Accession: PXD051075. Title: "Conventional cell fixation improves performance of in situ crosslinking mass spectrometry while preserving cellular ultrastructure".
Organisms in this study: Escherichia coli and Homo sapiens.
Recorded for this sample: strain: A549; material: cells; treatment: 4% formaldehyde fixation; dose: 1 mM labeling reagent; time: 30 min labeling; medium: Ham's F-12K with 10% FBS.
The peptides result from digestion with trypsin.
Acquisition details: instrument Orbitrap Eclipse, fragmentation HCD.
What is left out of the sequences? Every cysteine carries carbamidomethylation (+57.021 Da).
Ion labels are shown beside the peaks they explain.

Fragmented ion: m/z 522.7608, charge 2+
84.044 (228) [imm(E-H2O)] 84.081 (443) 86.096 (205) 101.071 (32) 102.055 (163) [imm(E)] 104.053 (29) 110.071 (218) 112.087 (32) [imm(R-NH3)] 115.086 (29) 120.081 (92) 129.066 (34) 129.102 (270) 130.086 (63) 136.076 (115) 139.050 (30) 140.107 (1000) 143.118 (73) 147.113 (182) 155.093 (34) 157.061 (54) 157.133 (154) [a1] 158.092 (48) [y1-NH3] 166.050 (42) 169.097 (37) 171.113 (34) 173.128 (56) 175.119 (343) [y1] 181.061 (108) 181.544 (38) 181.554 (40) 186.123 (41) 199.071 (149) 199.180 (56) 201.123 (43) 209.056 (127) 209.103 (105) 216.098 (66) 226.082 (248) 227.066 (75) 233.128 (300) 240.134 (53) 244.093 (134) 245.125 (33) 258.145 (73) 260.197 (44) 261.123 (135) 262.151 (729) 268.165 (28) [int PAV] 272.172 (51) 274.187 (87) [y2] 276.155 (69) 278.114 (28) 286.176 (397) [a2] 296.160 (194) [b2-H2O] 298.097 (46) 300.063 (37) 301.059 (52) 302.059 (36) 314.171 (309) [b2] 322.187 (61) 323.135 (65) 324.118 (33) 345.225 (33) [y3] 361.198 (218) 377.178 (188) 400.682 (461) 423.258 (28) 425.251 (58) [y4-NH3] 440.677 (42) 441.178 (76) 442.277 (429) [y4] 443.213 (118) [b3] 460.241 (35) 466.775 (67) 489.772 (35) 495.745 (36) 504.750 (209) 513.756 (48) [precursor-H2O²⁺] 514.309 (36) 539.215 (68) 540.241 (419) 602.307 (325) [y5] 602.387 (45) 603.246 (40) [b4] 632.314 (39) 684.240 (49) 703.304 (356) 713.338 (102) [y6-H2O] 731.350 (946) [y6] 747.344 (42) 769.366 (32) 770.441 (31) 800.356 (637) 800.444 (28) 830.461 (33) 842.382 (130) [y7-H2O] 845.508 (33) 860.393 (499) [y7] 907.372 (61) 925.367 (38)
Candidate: K(prop)EECPAVR
ID confidence: 0.85
Could also be: n/a
PTMs: propionylation on K1; Calculated mass: 1043.5070 Da; Matched intensity: 33%; Backbone bonds with an ion: 7 of 7; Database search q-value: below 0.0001; Protein's organism: Homo sapiens; Measured neutral mass: 1043.507 Da